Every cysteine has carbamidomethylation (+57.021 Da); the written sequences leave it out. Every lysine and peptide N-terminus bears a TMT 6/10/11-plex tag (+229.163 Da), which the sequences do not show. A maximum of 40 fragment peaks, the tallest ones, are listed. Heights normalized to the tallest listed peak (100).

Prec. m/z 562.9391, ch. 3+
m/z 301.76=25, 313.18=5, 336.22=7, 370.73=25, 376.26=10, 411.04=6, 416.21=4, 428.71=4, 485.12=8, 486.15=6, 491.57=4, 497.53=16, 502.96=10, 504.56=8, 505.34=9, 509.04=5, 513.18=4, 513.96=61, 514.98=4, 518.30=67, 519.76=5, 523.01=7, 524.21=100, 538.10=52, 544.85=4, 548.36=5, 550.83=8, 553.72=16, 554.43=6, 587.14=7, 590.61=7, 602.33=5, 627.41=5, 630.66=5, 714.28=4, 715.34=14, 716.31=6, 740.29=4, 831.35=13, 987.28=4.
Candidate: M[+15.9949]PIEDSS[+79.9663]PEK, 0.80; M[+15.9949]PIEDS[+79.9663]SPEK, 0.05
Protein's organism: Homo sapiens
Assignments (first sequence): 301.76: y3^2+ | 336.22: y4-H3PO4^2+ | 376.26: y1 | 416.21: b5^2+ | 428.71: y5^2+ | 505.34: y2 | 550.83: y7^2+ | 602.33: y3 | 831.35: b5

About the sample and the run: The biological material was derived from Homo sapiens. Conditions of this sample: strain: HEK293T; material: cells; extract: phosphopeptide enrichment (Fe-NTA); fraction: 2. Proteins were proteolysed with trypsin. How were the spectra acquired? On Orbitrap Fusion Lumos, using CID. The fragment scans are low resolution (about ±0.5 m/z).